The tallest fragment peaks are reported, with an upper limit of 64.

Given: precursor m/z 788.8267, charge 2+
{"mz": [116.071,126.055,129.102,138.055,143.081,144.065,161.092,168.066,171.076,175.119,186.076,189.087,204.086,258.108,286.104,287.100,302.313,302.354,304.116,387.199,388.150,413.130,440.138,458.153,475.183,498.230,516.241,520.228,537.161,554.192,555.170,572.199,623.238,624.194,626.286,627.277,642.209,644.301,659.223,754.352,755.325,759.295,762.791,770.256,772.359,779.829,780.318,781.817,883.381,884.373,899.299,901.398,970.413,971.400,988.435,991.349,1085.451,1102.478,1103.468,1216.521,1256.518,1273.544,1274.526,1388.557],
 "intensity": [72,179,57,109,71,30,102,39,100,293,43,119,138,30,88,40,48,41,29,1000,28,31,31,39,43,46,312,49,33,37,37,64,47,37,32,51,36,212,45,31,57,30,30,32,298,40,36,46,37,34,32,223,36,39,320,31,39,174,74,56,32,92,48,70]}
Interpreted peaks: 175.119 -> y1+; 387.199 -> y3+; 516.241 -> y4+; 644.301 -> y5+; 772.359 -> y6+; 901.398 -> y7+; 988.435 -> y8+; 1102.478 -> y9+; 1216.521 -> y10+; 1273.544 -> y11+; 1388.557 -> y12+; 189.087 -> b2+; 304.116 -> b3+; 475.183 -> b5+; 498.230 -> y4-H2O+; 626.286 -> y5-H2O+; 627.277 -> y5-NH3+; 754.352 -> y6-H2O+; 884.373 -> y7-NH3+; 971.400 -> y8-NH3+; 1085.451 -> y9-NH3+; 1256.518 -> y11-NH3+; 171.076 -> b2-H2O+; 286.104 -> b3-H2O+; 458.153 -> b5-NH3+; 572.199 -> b6-NH3+; 659.223 -> b7-NH3+; 161.092 -> a2+; 779.829 -> p-H2O++; 780.318 -> p-NH3++; 258.108 -> internal-EQ; 287.100 -> internal-DGN; 388.150 -> internal-TDGN
Assignment: STDGNNSEQQEPDR
Confidence: 0.99
PTMs: none
Molecular formula: C59H93N21O30
Error: -0.6 ppm
Bond coverage: 11 of 13
Observed mass: 1575.639 Da
Residues whose order the peaks leave open: S1-T2, P12-D13

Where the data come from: Sample species: Giardia duodenalis assemblage B. The sample: strain: WBC6; material: trophozoites; genotype: wild type (untransfected); medium: modified TYI-S-33. Digestion: trypsin. How were the spectra acquired? On Q Exactive HF, using HCD.